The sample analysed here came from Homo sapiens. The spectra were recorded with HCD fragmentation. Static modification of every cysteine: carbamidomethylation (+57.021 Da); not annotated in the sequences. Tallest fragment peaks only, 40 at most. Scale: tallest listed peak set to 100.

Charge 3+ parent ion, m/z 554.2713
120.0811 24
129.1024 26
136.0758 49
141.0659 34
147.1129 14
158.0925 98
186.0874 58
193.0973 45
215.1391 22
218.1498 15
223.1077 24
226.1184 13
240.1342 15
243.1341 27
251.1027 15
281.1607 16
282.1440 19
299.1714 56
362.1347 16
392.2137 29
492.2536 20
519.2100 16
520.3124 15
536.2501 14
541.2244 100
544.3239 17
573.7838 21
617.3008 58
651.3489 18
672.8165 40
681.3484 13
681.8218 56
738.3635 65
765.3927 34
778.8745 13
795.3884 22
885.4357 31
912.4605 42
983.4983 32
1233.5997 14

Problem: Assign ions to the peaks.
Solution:
765.3927  y7
912.4605  y8 +F
983.4983  y9 +A
492.2536  y9++
573.7838  y10++ +Y
1233.5997  y11 +S
617.3008  y11++
681.8218  y12++ +E
738.3635  y13++ +L
186.0874  b2 +NA
299.1714  b3 +L
672.8165  y12-H2O++
281.1607  b3-H2O
282.1440  b3-NH3
158.0925  a2
215.1391  int. LE-CO
223.1077  int. SY-CO
243.1341  int. LE
251.1027  int. SY
120.0811  imm. F
136.0758  imm. Y

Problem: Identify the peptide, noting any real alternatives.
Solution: {"NALESYAFN[+0.9840]MKSVVS": "90%"}